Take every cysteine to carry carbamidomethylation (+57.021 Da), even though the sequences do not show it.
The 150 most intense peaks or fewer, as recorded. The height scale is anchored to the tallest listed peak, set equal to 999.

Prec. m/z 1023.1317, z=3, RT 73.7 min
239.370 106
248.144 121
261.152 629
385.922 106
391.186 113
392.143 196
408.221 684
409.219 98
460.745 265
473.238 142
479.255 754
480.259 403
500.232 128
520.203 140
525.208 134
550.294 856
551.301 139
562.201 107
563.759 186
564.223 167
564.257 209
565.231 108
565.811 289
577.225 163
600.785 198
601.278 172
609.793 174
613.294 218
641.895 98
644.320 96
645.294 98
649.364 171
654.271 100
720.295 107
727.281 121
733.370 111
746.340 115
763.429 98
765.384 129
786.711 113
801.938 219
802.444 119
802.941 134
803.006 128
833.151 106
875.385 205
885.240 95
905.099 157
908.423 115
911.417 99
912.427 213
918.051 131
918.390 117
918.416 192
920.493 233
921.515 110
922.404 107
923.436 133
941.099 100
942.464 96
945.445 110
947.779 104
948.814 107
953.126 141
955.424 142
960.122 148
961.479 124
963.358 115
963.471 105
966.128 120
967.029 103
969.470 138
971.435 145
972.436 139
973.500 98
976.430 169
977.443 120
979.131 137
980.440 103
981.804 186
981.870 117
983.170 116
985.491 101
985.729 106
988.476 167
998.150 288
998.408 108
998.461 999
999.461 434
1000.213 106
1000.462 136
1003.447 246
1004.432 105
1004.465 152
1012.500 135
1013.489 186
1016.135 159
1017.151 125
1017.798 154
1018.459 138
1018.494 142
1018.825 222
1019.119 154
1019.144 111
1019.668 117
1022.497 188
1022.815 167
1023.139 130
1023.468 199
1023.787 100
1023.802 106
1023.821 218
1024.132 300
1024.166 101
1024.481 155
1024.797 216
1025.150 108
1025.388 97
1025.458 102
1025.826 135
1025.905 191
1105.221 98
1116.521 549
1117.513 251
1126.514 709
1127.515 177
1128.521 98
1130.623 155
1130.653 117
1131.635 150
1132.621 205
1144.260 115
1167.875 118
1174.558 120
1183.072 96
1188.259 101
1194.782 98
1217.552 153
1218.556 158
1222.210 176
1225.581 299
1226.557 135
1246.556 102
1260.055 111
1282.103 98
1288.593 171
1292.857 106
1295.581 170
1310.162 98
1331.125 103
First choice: VGTDMLEEQITAFEDYVQSM[Oxidation]DVAAFNK
How sure: confident, 99%
Next best: none
Monoisotopic mass: 3066.3838 Da
Mass error: -3.4 ppm
Intensity explained: 36%
Backbone bonds with an ion: 15 of 26
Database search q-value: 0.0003
Protein: Elongation factor 1-beta (EEF1B2, P24534)
Species: Homo sapiens
Residues the ladder does not order: V1-E7, F13-Y16, M20-D21, N26-K27
Assigned peaks: 261.152 is y2 | 408.221 is y3 | 479.255 is y4 | 550.294 is y5 | 649.364 is y6 | 911.417 is y8 | 998.461 is y9 | 1126.514 is y10 | 563.759 is y10^2 | 1225.581 is y11 | 613.294 is y11^2 | 976.430 is y17^2 | 746.340 is b7 | 875.385 is b8 | 1003.447 is b9 | 1116.521 is b10 | 1217.552 is b11 | 1288.593 is b12 | 980.440 is y9-H2O | 1017.151 is precursor-H2O^3 | 392.143 is internal FED | 500.232 is internal LEEQ | 480.259 is y4 isotope | 551.301 is y5 isotope | 564.257 is y10^2 isotope | 999.461 is y9 isotope | 1000.462 is y9 2nd isotope | 1127.515 is y10 isotope | 1128.521 is y10 2nd isotope | 1218.556 is b11 isotope

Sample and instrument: The material is from Homo sapiens. Sample details: strain: FreeStyle 293-F; material: cells; treatment: vehicle (DMSO); time: 10 min. Enzyme used for proteolysis: trypsin.